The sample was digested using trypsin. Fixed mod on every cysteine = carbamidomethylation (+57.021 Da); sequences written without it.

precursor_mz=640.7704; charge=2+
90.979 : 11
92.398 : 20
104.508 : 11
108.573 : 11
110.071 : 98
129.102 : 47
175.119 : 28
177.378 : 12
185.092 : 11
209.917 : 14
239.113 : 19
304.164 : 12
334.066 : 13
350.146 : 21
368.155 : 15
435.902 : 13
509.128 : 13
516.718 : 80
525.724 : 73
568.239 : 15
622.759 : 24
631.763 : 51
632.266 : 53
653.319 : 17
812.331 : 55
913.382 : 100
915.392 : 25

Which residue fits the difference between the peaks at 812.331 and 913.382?
A difference of 101.051 is observed; it matches threonine (T), residue mass 101.048.

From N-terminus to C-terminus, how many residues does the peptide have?
Length: 10 residues.

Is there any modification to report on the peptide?
Nope.

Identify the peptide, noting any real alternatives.
- ETHTCYQGER (0.99)

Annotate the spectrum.
imm. H at 110.071 | y1 at 175.119 | internal TH at 239.113 | y2 at 304.164 | b3-H2O at 350.146 | b3 at 368.155 | y8-H2O²⁺ at 516.718 | y8²⁺ at 525.724 | p-H2O²⁺ at 631.763 | p-NH3²⁺ at 632.266 | y6 at 812.331 | y7 at 913.382

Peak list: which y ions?
y1, y2, y6, y7 and y8.